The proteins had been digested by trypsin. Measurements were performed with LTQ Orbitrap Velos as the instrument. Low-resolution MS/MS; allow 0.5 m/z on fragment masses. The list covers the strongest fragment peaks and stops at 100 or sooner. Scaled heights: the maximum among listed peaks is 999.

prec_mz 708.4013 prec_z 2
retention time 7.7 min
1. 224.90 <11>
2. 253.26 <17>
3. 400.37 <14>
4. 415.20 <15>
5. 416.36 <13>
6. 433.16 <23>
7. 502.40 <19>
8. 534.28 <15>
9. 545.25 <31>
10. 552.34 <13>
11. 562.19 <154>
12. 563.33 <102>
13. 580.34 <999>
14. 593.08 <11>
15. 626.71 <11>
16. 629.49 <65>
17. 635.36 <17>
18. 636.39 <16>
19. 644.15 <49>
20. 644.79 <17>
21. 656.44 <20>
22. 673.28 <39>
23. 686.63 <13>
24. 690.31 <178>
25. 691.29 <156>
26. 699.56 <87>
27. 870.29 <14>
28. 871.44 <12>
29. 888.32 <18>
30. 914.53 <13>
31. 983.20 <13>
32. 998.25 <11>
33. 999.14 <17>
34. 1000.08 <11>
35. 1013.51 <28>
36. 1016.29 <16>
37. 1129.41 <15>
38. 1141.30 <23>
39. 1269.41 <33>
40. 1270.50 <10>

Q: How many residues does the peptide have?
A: Number of residues: 12.

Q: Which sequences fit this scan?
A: TGKLQQEEVQKK (confidence 99%)

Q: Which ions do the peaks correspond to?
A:
| m/z | ion |
|---|---|
| 562.19 | b10-H2O²⁺ |
| 629.49 | y10²⁺ |
| 699.56 | prec-H2O²⁺ |
| 1013.51 | b9 |
| 1141.30 | b10 |
| 1269.41 | b11 |
| 1270.50 | b11+i |